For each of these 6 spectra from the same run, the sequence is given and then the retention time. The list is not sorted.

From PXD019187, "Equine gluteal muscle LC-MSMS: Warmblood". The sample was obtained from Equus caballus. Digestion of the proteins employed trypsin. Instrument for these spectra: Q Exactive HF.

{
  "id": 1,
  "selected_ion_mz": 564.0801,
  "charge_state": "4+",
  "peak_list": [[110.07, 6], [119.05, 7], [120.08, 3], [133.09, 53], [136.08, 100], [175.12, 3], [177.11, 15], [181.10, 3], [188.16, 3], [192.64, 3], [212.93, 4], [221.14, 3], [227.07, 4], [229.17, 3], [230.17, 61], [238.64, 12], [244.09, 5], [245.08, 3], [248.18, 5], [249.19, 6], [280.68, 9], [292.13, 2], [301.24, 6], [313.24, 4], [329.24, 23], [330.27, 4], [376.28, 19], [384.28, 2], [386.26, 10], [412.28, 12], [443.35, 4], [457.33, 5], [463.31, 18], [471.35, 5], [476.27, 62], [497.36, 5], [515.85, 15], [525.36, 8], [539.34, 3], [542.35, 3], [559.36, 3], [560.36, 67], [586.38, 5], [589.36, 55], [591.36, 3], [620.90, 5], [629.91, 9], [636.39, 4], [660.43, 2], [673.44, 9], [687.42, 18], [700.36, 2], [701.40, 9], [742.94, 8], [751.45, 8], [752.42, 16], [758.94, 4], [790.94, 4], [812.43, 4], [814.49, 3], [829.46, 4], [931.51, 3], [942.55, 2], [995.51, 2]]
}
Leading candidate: [TMT6plex]-VM[Oxidation]IYQDEVK[TMT6plex]LPSK[TMT6plex] (prob. 99%)
Fragment assignments: y1 376.28, y2 463.31, y3 560.36, y3^2+ 280.68, y4 673.44, y5^2+ 515.85, y7^2+ 629.91, y8^2+ 687.42, y9^2+ 751.45, b1 329.24, b2 476.27, b3 589.36, b4 752.42, b6 995.51, b9^2+ 790.94, y3-H2O 542.35, y7-H2O^2+ 620.90, y9-NH3^2+ 742.94, b2-CH4SO 412.28, b3-CH4SO 525.36, b6-CH4SO 931.51, a1 301.24, int DE-H2O 227.07, int QD 244.09, int DE 245.08, int YQ 292.13, int K[TMT6plex]L-CO 443.35, int VK[TMT6plex] 457.33, int K[TMT6plex]L 471.35, int EVK[TMT6plex] 586.38, int DEVK[TMT6plex] 701.40, imm. Y 136.08, cleaved tag 230.17
Retention time: 63.6 min

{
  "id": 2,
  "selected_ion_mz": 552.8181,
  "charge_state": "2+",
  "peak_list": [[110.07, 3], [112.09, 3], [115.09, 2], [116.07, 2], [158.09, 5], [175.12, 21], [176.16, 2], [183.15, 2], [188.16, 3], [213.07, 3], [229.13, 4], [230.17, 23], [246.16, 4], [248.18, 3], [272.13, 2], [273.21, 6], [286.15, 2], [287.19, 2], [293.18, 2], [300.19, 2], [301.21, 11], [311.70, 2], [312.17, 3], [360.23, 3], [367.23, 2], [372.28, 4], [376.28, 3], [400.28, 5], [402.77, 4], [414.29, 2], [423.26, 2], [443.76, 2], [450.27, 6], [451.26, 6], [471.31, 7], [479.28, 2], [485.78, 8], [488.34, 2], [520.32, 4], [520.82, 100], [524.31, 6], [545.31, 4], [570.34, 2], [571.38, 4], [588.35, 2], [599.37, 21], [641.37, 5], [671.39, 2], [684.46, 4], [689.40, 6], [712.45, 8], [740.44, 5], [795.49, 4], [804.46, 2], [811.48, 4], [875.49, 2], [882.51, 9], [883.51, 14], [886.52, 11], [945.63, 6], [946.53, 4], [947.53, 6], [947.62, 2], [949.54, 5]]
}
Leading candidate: [TMT6plex]-AVAQLM[Oxidation]AR (prob. 99%)
Fragment assignments: y1 175.12, y2 246.16, b1 301.21, b2 400.28, b3 471.31, b4 599.37, b5 712.45, y1-NH3 158.09, y2-NH3 229.13, y6-CH4SO 641.37, y7-CH4SO 740.44, b6-CH4SO 795.49, a1 273.21, a2 372.28, a4 571.38, a5 684.46, prec-CH4SO^2+ 520.82, imm. R-NH3 112.09, cleaved tag 230.17
Retention time: 37.9 min

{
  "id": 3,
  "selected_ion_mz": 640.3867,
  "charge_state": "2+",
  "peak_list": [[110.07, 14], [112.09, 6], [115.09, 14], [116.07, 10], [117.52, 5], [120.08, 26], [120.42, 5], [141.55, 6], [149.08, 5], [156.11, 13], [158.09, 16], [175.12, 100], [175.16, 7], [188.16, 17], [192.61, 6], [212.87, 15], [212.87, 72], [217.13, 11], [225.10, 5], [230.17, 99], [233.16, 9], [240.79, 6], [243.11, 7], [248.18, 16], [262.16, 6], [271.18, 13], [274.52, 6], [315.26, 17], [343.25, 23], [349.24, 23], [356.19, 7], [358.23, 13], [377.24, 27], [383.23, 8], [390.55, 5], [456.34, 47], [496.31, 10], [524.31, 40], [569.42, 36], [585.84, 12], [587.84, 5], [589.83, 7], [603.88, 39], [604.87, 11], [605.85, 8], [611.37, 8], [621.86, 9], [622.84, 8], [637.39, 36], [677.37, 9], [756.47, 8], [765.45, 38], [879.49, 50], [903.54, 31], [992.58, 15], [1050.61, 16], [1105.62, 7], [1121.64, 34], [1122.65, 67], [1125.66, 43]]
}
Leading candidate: [TMT6plex]-FFIQNILR (prob. 99%)
Fragment assignments: y1 175.12, y6 756.47, y7 903.54, b1 377.24, b2 524.31, b3 637.39, b4 765.45, b5 879.49, b6 992.58, y1-NH3 158.09, y2-NH3 271.18, a1 349.24, a2 496.31, int IQN 356.19, imm. R-NH3 112.09, imm. F 120.08, cleaved tag 230.17
Retention time: 85.2 min

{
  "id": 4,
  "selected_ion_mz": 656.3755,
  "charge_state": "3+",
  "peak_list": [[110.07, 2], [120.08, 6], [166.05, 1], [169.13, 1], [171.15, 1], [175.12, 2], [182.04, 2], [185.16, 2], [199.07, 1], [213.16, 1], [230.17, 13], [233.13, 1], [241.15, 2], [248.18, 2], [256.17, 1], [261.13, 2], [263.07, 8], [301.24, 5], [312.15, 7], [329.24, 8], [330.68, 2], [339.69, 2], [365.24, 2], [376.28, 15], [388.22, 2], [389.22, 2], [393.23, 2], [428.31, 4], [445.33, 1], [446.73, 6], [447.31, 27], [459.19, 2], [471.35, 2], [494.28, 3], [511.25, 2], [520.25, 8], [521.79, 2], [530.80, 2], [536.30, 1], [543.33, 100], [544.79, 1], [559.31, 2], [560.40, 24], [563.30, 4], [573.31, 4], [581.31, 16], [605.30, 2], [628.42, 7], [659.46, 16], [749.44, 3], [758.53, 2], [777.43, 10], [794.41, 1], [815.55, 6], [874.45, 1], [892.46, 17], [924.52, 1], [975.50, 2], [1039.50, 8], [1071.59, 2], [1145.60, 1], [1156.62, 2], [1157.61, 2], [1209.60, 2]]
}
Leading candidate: [TMT6plex]-YTSPVDM[Oxidation]LGVVLAK[TMT6plex] (prob. 99%)
Fragment assignments: y1 376.28, y2 447.31, y3 560.40, y4 659.46, y5 758.53, y6 815.55, b1 393.23, b2 494.28, b3 581.31, b5 777.43, b6 892.46, b7 1039.50, b9 1209.60, b3-H2O 563.30, b6-H2O 874.45, b7-CH4SO 975.50, b9-CH4SO 1145.60, a1 365.24, a5 749.44, int GVV 256.17, int PVD 312.15, int PVDM[Oxidation] 459.19, cleaved tag 230.17
Retention time: 81.4 min

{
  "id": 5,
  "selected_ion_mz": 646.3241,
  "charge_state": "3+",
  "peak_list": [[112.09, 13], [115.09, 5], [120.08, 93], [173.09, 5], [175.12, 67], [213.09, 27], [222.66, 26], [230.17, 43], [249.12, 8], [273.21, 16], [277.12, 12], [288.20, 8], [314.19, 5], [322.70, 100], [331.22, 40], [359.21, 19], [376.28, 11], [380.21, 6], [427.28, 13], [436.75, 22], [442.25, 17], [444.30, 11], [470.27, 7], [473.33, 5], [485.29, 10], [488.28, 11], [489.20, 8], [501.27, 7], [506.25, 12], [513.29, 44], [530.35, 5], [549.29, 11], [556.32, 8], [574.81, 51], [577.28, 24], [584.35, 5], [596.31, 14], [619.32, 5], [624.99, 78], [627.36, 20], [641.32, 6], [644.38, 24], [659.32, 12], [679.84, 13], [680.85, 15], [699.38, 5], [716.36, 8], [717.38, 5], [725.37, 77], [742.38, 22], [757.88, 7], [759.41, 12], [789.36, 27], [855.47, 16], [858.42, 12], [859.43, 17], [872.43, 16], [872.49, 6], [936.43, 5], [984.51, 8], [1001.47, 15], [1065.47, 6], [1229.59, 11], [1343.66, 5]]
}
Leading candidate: [TMT6plex]-EM[Oxidation]APDFELDAELRR (prob. 99%)
Fragment assignments: y1 175.12, y2 331.22, y3 444.30, y3^2+ 222.66, y5 644.38, y5^2+ 322.70, y6 759.41, y6^2+ 380.21, y7 872.49, y7^2+ 436.75, y8^2+ 501.27, y9^2+ 574.81, y11^2+ 680.85, y12^2+ 716.36, b1 359.21, b2 506.25, b3 577.28, b5 789.36, b6 936.43, b7 1065.47, y2-NH3 314.19, y3-NH3 427.28, y4-NH3 556.32, y5-NH3 627.36, y6-NH3 742.38, y7-NH3 855.47, y8-NH3 984.51, y11-NH3 1343.66, b2-CH4SO 442.25, b3-CH4SO 513.29, b5-CH4SO 725.37, b6-CH4SO 872.43, b7-CH4SO 1001.47, b9-CH4SO 1229.59, a3 549.29, prec-CH4SO^3+ 624.99, int PD 213.09, int FE-CO 249.12, int FE 277.12, int AELR 470.27, int PDFE 489.20, imm. R-NH3 112.09, imm. F 120.08, cleaved tag 230.17
Retention time: 61.3 min

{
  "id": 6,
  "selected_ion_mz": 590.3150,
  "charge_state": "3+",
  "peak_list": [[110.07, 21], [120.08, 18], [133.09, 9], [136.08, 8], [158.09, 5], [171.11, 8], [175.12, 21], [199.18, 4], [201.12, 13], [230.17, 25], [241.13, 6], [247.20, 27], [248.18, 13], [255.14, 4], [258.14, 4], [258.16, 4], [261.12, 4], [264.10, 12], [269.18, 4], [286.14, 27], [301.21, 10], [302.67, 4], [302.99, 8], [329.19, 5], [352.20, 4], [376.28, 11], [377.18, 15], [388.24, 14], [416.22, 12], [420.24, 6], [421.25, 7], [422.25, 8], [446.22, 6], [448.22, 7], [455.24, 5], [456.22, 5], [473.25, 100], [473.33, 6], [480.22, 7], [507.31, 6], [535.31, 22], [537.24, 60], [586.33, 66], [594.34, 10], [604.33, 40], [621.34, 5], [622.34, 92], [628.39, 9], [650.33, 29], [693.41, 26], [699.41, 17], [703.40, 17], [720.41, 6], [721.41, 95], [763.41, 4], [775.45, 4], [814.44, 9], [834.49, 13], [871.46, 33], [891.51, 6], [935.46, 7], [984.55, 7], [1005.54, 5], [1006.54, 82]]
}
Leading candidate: [TMT6plex]-ASFSVLGDILGSAM[Oxidation]R (prob. 99%)
Fragment assignments: y1 175.12, y4 480.22, y5 537.24, y6 650.33, y7 763.41, y9 935.46, b1 301.21, b2 388.24, b3 535.31, b4 622.34, b5 721.41, b6 834.49, b7 891.51, b8 1006.54, y1-NH3 158.09, y2-CH4SO 258.16, y3-CH4SO 329.19, y4-CH4SO 416.22, y5-CH4SO 473.25, y6-CH4SO 586.33, y7-CH4SO 699.41, y8-CH4SO 814.44, y9-CH4SO 871.46, y10-CH4SO 984.55, b4-H2O 604.33, b5-H2O 703.40, a3 507.31, a4 594.34, a5 693.41, int LG 171.11, int LGS 258.14, int LGD 286.14, imm. F 120.08, cleaved tag 230.17
Retention time: 91.2 min